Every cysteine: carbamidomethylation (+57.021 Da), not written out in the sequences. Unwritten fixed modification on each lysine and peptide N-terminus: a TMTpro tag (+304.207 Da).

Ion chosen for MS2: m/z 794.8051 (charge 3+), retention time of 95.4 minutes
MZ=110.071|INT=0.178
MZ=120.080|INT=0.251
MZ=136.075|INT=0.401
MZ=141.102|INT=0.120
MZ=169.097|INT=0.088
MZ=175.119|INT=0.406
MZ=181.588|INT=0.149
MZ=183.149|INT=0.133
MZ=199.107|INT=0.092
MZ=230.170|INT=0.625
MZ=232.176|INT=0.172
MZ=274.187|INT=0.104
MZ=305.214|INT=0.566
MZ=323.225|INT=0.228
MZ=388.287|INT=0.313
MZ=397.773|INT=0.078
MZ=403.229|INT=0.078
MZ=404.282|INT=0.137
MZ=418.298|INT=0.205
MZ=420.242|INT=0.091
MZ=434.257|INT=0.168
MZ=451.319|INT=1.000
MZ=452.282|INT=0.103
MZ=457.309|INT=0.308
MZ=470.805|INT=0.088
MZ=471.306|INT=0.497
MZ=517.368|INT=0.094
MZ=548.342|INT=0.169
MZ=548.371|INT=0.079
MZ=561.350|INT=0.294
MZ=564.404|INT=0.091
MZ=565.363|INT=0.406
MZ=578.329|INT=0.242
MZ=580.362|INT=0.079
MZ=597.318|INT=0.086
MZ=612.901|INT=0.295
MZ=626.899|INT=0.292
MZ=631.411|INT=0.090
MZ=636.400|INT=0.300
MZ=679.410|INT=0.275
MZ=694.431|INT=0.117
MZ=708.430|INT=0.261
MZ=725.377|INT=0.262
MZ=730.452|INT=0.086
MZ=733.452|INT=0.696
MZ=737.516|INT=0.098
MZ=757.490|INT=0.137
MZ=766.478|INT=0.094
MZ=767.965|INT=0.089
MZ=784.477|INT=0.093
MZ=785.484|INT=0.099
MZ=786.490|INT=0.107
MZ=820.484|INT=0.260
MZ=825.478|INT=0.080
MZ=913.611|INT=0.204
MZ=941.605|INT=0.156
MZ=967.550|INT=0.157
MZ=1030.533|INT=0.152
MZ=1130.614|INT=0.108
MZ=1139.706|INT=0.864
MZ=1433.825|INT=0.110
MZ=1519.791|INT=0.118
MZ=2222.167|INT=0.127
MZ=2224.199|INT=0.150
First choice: KGFPTIYFSPANK
Probability: 0.99
Modifications: only the fixed ones | Chemical formula: C95[13C]21H179N19[15N]6O27 | Calculated monoisotopic mass: 2381.3929 Da | Mass error: +0.2 ppm | Cleavages seen: 11 of 12 | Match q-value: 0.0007 | From protein: Protein disulfide-isomerase A3 (Pdia3, P27773) | Position in protein: 448-460 | Neutral mass: 2381.393 Da | Specificity: one end was not made by the enzyme | Stretches of unproven order: P4-T5
Identified fragments:
  451.319 y1+
  1139.706 b5+
  733.452 y4+
  305.214 tag ion
  471.306 b3++
  565.363 y2+
  136.075 Imm-Y
  636.400 y3+
  561.350 b5-H2O++
  626.899 b6++
  708.430 b7++
  820.484 y5+
  120.080 Imm-F
  913.611 a3+
  967.550 y6+
  941.605 b3+
  141.102 int(PA-CO)
  1130.614 y7+
  737.516 b1+
  199.107 int(PT)
  169.097 int(PA)
  825.478 b9++
  397.773 b2++

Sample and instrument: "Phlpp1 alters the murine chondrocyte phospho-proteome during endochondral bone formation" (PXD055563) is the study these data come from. The sample was obtained from Mus musculus. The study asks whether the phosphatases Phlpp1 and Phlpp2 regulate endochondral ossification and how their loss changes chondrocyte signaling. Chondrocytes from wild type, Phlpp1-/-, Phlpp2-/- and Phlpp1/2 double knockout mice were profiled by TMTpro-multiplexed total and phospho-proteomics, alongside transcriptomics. Sample details: material: chondrocytes; extract: total protein (unenriched); fraction: 04. Cleaved with trypsin. Spectra from Orbitrap Fusion Lumos.